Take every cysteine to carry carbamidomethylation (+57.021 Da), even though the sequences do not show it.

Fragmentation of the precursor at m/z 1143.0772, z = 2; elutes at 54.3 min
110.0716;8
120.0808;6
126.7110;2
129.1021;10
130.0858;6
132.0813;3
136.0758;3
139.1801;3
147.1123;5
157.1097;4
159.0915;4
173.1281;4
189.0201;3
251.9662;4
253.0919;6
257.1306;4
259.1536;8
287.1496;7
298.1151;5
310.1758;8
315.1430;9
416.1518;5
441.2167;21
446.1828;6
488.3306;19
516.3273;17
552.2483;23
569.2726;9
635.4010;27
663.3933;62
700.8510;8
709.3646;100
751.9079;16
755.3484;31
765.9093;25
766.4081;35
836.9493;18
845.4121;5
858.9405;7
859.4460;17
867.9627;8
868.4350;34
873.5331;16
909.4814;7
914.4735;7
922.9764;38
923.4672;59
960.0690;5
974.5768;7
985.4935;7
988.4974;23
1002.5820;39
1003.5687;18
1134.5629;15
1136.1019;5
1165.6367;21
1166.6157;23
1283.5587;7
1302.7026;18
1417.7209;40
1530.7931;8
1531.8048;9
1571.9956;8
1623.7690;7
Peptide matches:
#1 RFVIFPIEYHDIWQMYK | 0.99
Cleavages seen: 12 of 16; Taxon: Homo sapiens; Order not shown by the fragments: R1-I4, P6-I7
Marked peaks:
y(1)	147.1123
y(2)	310.1758
y(3)	441.2167
y(4)	569.2726
y(5)	755.3484
y(6)	868.4350
b(4)	516.3273
b(5)	663.3933
b(7)	873.5331
b(8)	1002.5820
b(9)	1165.6367
b(10)	1302.7026
b(11)	1417.7209
b(11)(2+)	709.3646
b(12)	1530.7931
b(12)(2+)	765.9093
b(13)(2+)	858.9405
b(14)(2+)	922.9764
b(15)(2+)	988.4974
y(1)-H2O	129.1021
y(1)-NH3	130.0858
y(4)-NH3	552.2483
b(2)-NH3	287.1496
b(11)-NH3(2+)	700.8510
b(14)-NH3(2+)	914.4735
a(4)	488.3306
a(5)	635.4010
a(8)	974.5768
prec-NH3(2+)	1134.5629
internal-HD	253.0919
internal-WQ	315.1430
internal-YHD	416.1518
internal-WQM	446.1828
immonium H	110.0716
immonium F	120.0808
immonium Y	136.0758
immonium W	159.0915
b(12)(2+) M+1	766.4081
b(12) M+1	1531.8048

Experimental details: Organism of origin: Homo sapiens. Proteins were subjected to digestion with trypsin. The fragments were produced by HCD.